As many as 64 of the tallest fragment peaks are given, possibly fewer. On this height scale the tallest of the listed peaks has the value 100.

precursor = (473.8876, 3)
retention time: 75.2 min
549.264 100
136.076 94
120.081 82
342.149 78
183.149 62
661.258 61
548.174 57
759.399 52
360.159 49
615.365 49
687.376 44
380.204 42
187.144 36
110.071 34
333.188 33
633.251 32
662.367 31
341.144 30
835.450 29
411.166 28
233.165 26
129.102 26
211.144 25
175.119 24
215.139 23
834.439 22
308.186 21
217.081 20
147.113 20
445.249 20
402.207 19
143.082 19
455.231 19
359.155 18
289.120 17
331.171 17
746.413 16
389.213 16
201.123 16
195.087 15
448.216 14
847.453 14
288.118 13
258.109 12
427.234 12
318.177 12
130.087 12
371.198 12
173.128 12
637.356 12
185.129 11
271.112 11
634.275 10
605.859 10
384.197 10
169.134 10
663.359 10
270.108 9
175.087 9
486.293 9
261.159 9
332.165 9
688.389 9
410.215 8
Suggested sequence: HGFC(mmts)GIPITDTGR (prob. 0.99)
Chemical formula: C60H94N18O18S2
Bond coverage: 7 of 12
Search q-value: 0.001
Organism: Rattus norvegicus
Order not shown by the fragments: H1-G2, F3-G5, P7-I8, T11-G12
Peak assignments: 110.071: imm. H; 120.081: imm. F; 175.119: y1; 195.087: b2; 333.188: y3; 371.198: y7-H2O 2+; 380.204: y7 2+; 448.216: y4; 548.174: b5; 549.264: y5; 661.258: b6; 759.399: y7

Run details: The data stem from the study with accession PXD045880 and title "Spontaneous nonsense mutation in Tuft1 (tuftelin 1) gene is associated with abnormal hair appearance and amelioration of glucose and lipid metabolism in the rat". This one is from Rattus norvegicus. Sample details: strain: BXH6 recombinant inbred; material: liver; genotype: wild type. The digestion used trypsin. Note that the data were acquired on Orbitrap Exploris 480 with HCD fragmentation.